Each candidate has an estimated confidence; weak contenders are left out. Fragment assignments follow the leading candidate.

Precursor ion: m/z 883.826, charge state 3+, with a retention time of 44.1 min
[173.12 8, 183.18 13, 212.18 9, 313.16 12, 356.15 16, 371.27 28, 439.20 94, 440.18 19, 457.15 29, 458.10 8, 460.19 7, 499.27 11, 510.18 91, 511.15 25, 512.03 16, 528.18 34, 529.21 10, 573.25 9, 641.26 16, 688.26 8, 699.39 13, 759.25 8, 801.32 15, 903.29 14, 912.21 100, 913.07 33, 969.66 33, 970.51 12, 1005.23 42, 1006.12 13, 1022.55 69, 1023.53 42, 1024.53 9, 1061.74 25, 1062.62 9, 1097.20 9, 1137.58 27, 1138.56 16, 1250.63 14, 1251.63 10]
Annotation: 371.27 y3 +PVR, 499.27 y4 +K, 699.39 y6 +SL, 1022.55 y9 +PLL, 1137.58 y10 +D, 1250.63 y11 +L, 912.21 y16++, 969.66 y17++ +D, 1005.23 y18++ +A, 1061.74 y19++ +L, 1097.20 y20++ +A, 356.15 b3 +C(pyrocam)IV, 457.15 b4 +T, 528.18 b5 +A, 641.26 b6 +L, 439.20 b4-H2O, 510.18 b5-H2O, 440.18 b4-H2O iso1, 458.10 b4 iso1, 511.15 b5-H2O iso1, 529.21 b5 iso1, 1023.53 y9 iso1, 1138.56 y10 iso1, 1251.63 y11 iso1
Call: C(pyrocam)IVTALADPNTFLLDPLLSLKPVR
How sure: 0.70
Precursor neutral mass: 2648.456 Da

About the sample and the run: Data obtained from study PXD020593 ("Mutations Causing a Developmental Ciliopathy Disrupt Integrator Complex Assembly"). Organisms in this study: Drosophila melanogaster and Homo sapiens. Digested with trypsin. Analysis was carried out on Orbitrap Fusion. Fragment tolerance: 0.5 m/z.